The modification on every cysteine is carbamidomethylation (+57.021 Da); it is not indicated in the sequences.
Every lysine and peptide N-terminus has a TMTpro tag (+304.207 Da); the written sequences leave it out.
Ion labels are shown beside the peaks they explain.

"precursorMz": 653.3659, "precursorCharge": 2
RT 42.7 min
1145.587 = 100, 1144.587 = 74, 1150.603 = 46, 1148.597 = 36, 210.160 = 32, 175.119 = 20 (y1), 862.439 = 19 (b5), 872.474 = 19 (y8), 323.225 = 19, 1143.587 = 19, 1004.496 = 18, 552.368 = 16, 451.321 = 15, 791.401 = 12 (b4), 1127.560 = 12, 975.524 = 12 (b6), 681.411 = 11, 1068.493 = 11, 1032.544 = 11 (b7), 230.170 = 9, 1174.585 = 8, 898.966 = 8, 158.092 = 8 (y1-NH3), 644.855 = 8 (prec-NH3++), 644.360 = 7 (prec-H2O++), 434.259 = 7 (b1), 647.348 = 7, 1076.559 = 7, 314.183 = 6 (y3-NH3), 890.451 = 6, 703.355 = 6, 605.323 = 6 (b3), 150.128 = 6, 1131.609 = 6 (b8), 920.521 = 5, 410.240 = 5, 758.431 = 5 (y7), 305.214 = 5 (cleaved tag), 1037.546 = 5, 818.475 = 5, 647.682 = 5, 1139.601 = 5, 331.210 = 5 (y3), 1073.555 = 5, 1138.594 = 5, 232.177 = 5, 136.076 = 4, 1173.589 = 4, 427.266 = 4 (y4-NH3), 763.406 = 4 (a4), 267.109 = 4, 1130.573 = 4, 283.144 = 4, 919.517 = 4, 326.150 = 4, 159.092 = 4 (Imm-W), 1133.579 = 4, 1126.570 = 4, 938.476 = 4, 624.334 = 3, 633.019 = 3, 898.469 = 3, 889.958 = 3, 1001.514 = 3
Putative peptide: ENGWAIGVR, probability 0.99
Molecular formula: C52[13C]7H93N15[15N]2O16 | Theoretical neutral mass: 1304.7162 Da | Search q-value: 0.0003 | Species: Mus musculus

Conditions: Sample organism: Mus musculus. Digestion protease: trypsin. Precursor fragmentation: HCD.